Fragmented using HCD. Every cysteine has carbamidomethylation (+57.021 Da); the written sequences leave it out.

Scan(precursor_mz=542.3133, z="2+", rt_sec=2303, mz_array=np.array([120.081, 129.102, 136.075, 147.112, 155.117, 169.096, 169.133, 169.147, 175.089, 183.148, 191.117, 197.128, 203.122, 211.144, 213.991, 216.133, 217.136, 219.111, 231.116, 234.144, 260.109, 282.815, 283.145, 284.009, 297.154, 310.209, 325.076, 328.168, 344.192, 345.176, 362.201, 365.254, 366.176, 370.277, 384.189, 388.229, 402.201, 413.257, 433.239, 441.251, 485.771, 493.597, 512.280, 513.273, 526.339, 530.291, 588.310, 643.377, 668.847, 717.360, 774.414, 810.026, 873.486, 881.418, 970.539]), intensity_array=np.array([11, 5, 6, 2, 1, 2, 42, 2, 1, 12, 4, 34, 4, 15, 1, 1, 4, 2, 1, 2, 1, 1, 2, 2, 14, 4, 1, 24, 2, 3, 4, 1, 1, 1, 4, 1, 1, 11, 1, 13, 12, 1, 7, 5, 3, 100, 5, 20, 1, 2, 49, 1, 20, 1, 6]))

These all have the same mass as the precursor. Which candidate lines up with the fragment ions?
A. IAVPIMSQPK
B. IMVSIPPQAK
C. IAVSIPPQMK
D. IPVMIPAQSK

The answer is D.

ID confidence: confident, 99%
Peak identities: y1-H2O 129.102; y1 147.112; internal PA 169.096; internal PV-CO 169.133; a2 183.148; internal PV 197.128; internal VM-CO 203.122; b2 211.144; y2-H2O 216.133; internal VM 231.116; y2 234.144; internal PAQ 297.154; b3 310.209; internal PVM 328.168; y3-H2O 344.192; y3-NH3 345.176; y3 362.201; internal PAQS 384.189; a4 413.257; y4 433.239; b4 441.251; y9++ 485.771; y5-H2O 512.280; y5 530.291; y6 643.377; y7 774.414; y8 873.486; y9 970.539